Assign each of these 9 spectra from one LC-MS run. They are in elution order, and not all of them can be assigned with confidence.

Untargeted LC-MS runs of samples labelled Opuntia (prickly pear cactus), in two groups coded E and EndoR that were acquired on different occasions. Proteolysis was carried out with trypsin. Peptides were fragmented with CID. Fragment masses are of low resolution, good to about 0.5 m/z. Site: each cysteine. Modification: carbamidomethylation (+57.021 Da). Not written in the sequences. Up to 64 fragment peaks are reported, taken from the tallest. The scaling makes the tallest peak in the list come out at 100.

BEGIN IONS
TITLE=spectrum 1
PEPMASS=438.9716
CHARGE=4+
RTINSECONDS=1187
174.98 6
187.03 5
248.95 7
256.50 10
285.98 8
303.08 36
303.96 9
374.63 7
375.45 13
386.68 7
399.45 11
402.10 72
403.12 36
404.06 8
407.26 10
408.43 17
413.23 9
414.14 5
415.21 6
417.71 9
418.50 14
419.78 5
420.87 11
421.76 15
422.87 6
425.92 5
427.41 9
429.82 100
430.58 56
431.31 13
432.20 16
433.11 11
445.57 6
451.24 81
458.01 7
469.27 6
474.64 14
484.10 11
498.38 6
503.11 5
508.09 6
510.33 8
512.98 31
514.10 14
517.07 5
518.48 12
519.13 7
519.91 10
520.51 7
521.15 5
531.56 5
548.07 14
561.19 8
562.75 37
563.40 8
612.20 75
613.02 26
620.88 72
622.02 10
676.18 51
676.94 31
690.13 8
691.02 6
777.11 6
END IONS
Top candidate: AQNKEDSHVDVQVQR
Reliability: firm
Lower-ranked matches: none
Peak identities: y1 174.98 | y2 303.08 | y3 402.10 | b12^3 451.24 | b10^2 562.75 | b11^2 612.20 | b12^2 676.18

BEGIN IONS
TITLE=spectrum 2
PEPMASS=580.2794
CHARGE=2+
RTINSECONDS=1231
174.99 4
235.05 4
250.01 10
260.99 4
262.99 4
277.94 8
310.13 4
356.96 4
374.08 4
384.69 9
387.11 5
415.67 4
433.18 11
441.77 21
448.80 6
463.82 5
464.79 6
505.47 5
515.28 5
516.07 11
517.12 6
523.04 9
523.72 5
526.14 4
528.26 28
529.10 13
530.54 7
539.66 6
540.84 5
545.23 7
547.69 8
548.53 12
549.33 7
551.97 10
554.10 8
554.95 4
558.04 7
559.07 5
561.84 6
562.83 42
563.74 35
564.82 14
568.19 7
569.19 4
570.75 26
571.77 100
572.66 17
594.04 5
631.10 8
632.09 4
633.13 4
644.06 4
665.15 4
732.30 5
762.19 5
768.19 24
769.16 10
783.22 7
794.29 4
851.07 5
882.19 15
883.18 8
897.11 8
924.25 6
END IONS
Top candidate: NYNHDEIVR
Reliability: firm
Lower-ranked matches: none
Peak identities: y1 174.99 | a2 250.01 | b2-NH3 260.99 | b2 277.94 | y6^2 384.69 | y3 387.11 | y7^2 441.77 | y4 516.07 | y8^2 523.04 | y5 631.10 | y5 13C 632.09 | b5 644.06 | y6 768.19 | y6 13C 769.16 | y7 882.19 | y7 13C 883.18

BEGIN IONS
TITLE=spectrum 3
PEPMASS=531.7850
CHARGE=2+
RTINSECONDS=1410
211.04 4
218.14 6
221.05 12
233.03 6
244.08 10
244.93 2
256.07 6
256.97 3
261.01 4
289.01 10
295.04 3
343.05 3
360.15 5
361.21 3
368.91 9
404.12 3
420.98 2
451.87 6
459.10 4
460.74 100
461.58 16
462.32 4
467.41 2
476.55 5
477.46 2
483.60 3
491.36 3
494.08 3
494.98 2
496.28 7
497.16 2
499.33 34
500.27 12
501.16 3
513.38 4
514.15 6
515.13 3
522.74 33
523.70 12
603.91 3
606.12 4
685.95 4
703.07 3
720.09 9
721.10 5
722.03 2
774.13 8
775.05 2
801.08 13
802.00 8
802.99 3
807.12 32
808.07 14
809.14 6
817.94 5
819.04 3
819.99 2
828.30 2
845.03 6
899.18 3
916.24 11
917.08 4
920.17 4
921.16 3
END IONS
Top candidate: AALSNM(ox)VAAAK
Reliability: firm
Lower-ranked matches: none
Peak identities: y2 218.14 | b3 256.07 | y3 289.01 | y4 360.15 | y5 459.10 | y9^2 460.74 | precursor-H2O^2 522.74 | y6 606.12 | y7 720.09 | y7 13C 721.10 | b8 774.13 | b8 13C 775.05 | y8 807.12 | y8 13C 808.07 | b10-NH3 899.18 | b10 916.24 | b10 13C 917.08

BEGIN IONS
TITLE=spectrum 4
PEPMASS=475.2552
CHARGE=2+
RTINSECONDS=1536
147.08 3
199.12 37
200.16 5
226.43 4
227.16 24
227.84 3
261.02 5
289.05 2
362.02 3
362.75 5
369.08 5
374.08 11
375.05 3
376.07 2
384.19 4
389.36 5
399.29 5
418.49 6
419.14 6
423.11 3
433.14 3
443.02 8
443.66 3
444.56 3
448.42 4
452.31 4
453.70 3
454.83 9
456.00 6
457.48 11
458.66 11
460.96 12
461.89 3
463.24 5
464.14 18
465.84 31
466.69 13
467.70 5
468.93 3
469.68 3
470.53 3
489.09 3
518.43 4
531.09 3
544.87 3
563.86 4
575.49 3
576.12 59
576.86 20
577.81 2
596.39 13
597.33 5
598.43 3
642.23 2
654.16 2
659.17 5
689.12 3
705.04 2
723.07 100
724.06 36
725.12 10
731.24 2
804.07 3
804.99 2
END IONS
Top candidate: LIM(ox)DSINK
Reliability: firm
Lower-ranked matches: none
Peak identities: y1 147.08 | a2 199.12 | b2 227.16 | y2 261.02 | b3 or y3 374.08 | precursor-H2O^2 465.84 | b4 489.09 | y5 576.12 | b6 689.12 | y6 723.07 | y6 13C 724.06

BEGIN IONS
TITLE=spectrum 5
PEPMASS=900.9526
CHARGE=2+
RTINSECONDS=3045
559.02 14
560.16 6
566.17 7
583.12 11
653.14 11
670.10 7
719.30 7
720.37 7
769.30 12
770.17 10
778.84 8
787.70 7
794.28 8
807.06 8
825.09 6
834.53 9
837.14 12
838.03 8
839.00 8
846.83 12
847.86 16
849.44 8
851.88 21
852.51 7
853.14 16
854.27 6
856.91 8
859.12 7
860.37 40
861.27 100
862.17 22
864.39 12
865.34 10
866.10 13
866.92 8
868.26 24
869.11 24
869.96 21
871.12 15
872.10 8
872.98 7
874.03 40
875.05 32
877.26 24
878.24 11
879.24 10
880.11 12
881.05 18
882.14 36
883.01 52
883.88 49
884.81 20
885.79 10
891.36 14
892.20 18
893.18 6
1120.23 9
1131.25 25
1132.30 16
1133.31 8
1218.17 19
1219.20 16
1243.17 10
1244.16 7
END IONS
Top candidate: NQLNLSPDISEVSQEK
Reliability: tentative
Lower-ranked matches: MLRRICTTEMFTNK - speculative
Another sequence also explains some of the peaks.
Peak identities (top candidate): b5 583.12 | b6-NH3 653.14 | b6 670.10 | y6 719.30 | b8 882.14 | y10 1131.25 | y10 13C 1132.30 | y11 1218.17 | y11 13C 1219.20

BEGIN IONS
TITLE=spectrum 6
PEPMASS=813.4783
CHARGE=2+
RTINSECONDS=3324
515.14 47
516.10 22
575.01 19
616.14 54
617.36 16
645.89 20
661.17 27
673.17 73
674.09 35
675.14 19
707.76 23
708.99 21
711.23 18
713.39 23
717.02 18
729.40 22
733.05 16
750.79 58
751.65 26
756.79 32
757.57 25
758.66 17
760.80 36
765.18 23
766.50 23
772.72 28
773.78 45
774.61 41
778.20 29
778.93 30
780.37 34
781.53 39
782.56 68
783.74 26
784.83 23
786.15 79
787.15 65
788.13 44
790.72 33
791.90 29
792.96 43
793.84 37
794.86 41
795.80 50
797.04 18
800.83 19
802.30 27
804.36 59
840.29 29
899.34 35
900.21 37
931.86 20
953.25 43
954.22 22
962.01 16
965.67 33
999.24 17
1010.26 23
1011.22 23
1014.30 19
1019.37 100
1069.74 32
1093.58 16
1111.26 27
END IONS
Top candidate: SPITTQVIIGTPGTIK
Reliability: good
Lower-ranked matches: none
Peak identities: y5 515.14 | y6 616.14 | y7 673.17 | y7 13C 674.09 | y8 786.15 | precursor-H2O^2 804.36 | b8 840.29 | y9 899.34

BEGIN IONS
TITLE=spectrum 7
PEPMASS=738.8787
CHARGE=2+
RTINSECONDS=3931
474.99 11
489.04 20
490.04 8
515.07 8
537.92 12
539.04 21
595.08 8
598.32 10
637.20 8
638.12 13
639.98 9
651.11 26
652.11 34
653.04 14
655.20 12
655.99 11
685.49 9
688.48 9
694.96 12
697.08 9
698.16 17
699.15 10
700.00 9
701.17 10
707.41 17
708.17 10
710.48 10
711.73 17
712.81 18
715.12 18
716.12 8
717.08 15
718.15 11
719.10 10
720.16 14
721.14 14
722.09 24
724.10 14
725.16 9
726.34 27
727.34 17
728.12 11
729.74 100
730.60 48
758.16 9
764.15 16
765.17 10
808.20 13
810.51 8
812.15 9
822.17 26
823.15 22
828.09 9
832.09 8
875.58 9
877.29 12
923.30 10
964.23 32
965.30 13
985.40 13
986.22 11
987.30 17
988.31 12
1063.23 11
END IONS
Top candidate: QYSLYGLYSNLR
Reliability: good
Lower-ranked matches: none
Peak identities: b4-NH3 474.99 | y4 489.04 | y4 13C 490.04 | b5-NH3 638.12 | y5 652.11 | y5 13C 653.04 | b5 655.20 | precursor-H2O^2 729.74 | b7-NH3 808.20 | y7 822.17 | y8 985.40

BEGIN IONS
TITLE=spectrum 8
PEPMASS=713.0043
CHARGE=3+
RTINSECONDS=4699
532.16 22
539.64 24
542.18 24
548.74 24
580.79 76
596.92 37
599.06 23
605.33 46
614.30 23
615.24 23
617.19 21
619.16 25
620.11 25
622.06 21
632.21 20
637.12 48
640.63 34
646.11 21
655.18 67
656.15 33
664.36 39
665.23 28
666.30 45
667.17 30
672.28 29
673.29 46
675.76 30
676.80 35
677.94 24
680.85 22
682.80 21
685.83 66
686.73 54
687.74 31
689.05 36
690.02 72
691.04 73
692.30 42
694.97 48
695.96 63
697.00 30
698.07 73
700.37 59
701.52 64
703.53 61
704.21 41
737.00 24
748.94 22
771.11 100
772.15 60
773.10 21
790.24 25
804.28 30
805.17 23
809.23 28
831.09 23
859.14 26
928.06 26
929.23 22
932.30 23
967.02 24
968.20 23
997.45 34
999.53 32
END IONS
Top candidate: GIDENWAAALEYNPEAFAR
Reliability: good
Lower-ranked matches: none
Peak identities: y9^2 548.74 | y10^2 605.33 | y12^2 676.80 | y7 804.28

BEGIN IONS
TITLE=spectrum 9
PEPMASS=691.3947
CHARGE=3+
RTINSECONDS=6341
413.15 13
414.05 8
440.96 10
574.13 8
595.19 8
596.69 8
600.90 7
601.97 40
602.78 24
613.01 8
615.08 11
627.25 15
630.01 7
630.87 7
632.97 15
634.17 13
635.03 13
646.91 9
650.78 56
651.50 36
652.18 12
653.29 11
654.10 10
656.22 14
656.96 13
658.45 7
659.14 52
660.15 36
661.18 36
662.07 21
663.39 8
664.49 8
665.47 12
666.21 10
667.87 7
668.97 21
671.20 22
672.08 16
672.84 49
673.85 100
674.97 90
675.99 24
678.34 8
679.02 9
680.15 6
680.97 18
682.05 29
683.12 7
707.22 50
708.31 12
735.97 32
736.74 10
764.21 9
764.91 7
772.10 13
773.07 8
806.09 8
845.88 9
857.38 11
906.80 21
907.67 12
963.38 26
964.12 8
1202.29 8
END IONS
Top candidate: YAVADVLVDAALVLGGDAVLK
Reliability: tentative
Lower-ranked matches: none
Peak identities: y4-NH3 413.15 | y6 601.97 | b13^2 650.78 | y7 659.14 | y14^2 671.20 | b14^2 707.22 | b15^2 735.97 | b16^2 764.21 | y8 772.10 | y8 13C 773.07 | b18^2 857.38 | b19^2 906.80 | b20^2 963.38